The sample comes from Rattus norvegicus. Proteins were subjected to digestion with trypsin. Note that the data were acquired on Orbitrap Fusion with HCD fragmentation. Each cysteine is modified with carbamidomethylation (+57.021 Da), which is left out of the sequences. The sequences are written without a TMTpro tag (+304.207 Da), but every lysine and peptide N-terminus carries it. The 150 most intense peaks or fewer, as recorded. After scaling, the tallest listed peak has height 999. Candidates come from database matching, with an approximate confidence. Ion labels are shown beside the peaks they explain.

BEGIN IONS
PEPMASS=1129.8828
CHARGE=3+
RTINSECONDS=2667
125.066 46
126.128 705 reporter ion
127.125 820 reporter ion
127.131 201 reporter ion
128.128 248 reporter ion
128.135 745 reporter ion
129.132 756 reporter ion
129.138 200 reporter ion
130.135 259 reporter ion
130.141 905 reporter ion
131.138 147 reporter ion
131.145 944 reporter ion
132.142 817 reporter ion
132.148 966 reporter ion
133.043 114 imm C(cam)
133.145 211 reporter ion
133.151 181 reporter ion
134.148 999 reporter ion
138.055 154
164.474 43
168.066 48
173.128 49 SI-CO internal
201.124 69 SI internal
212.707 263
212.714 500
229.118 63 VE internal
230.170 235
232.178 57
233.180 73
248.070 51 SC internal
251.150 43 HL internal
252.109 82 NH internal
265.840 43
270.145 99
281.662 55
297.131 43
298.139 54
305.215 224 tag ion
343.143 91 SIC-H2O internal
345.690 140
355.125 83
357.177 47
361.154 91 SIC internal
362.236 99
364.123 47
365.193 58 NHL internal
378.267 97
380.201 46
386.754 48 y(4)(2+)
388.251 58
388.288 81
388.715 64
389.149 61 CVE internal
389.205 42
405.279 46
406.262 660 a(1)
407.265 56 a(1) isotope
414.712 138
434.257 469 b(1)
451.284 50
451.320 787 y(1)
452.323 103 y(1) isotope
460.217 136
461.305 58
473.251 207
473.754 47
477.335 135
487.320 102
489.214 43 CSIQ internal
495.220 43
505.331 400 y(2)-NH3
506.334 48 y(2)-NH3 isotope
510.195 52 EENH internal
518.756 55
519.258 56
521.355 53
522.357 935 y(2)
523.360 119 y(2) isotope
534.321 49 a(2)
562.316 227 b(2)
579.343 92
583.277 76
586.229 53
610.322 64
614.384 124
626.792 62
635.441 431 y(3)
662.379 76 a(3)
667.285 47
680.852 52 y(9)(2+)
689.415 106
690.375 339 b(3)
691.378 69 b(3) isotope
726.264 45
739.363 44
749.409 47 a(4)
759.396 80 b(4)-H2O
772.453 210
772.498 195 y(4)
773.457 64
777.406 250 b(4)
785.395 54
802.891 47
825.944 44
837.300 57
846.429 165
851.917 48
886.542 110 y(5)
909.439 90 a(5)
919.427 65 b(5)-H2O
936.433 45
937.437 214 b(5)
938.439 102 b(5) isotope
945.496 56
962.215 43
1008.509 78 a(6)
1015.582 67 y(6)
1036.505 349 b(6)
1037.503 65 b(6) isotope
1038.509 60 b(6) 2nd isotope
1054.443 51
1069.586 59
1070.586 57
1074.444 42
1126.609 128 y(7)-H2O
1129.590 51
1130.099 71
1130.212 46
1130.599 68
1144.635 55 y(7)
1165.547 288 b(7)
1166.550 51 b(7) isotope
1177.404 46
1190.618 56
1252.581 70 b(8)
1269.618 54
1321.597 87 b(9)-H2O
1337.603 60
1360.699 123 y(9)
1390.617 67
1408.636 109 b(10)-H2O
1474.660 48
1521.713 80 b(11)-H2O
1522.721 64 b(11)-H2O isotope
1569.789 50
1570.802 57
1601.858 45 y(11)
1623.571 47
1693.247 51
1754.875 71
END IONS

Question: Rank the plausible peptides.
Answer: EQQSCVESSSICSIQTDEENHLAK
Estimated probability: 99%
Other candidates: -

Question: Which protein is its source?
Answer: SR-related CTD-associated factor 11 (Scaf11, A0A8I6GKB6), residues 421 to 444.

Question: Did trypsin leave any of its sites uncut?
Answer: Count: 0.

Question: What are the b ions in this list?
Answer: b1, b2, b3, b4, b5, b6, b7 and b8.

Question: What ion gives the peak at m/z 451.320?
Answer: The peak at m/z 451.320 is the ion y(1), which here means the last residue (K), charge 1+.